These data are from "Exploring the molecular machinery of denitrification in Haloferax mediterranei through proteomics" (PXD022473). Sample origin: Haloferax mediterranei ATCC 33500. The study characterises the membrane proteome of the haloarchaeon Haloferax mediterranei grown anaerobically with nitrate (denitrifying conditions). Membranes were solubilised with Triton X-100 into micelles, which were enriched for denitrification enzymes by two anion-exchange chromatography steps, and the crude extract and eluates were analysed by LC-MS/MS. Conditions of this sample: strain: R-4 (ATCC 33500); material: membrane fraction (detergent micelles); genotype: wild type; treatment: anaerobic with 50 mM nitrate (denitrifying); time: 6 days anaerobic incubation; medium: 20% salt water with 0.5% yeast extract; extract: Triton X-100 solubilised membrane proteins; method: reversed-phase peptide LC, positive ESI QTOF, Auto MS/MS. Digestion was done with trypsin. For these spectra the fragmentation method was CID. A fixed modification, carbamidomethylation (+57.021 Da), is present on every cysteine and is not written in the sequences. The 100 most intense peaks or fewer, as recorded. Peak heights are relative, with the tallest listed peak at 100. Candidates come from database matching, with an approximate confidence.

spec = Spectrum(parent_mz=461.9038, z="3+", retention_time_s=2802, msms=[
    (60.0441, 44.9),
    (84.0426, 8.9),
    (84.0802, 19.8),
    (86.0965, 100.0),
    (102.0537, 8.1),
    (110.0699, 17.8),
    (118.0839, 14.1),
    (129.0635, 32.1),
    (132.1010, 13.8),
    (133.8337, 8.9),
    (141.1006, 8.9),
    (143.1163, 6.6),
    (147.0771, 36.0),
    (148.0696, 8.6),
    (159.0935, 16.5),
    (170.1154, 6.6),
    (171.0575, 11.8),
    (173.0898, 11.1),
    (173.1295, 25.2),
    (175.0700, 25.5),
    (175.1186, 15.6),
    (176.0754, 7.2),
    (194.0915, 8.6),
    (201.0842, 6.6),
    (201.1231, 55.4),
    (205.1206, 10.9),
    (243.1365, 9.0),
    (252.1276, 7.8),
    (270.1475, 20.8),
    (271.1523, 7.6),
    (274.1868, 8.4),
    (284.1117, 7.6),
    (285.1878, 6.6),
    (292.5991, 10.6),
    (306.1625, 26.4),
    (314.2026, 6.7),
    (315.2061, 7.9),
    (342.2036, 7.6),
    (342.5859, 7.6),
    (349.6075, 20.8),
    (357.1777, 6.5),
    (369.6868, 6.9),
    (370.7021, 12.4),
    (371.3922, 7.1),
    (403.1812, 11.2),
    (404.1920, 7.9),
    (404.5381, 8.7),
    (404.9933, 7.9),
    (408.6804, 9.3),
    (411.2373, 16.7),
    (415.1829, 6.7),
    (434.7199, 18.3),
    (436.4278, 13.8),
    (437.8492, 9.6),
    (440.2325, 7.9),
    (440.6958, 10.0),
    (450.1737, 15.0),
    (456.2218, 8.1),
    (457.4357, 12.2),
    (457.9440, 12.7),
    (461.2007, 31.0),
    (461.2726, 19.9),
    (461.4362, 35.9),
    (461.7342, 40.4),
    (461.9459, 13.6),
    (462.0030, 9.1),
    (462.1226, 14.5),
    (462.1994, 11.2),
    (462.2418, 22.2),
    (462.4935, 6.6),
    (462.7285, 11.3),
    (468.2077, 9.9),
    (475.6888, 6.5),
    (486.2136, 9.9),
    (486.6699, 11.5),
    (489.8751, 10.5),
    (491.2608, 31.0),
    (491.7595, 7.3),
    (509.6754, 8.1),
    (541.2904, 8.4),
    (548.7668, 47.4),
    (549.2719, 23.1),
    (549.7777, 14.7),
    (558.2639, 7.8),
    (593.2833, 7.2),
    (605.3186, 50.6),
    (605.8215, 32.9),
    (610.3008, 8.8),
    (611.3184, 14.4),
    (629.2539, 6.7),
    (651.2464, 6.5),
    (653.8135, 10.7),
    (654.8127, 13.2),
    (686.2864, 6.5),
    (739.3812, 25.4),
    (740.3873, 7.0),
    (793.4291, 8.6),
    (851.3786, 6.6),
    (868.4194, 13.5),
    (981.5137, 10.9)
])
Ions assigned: 175.1186: y1 +R; 274.1868: y2 +V; 411.2373: y3 +H; 611.3184: y5 +AE; 306.1625: y5++; 739.3812: y7 +GA; 868.4194: y8 +E; 434.7199: y8++; 981.5137: y9 +I; 491.2608: y9++; 548.7668: y10++ +D; 605.3186: y11++ +L; 175.0700: b2 +SS; 403.1812: b4 +LD; 270.1475: b3-H2O; 60.0441: a1; 147.0771: a2; 456.2218: precursor-NH3+++; 173.1295: SL-CO internal; 201.1231: SL internal; 342.2036: LDI internal; 415.1829: DIEG internal; 86.0965: imm. L/I; 102.0537: imm. E; 110.0699: imm. H; 176.0754: b2 iso1; 271.1523: b3-H2O iso1; 491.7595: y9++ iso1; 549.2719: y10++ iso1; 549.7777: y10++ iso2; 605.8215: y11++ iso1; 740.3873: y7 iso1
Best match: SSLDIEGAAEHVR
Match confidence: 0.99
Modifications: none; Molecular formula: C57H94N18O22; Calculated monoisotopic mass: 1382.6790 Da; Intensity explained: 49%; Backbone bonds with an ion: 9 of 12; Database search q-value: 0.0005; Source protein: Uncharacterized protein (HFX_0482, I3R1V4); Position in protein: 57-69; Observed mass: 1382.690 Da; Order taken from the database: G7-A8, A9-E10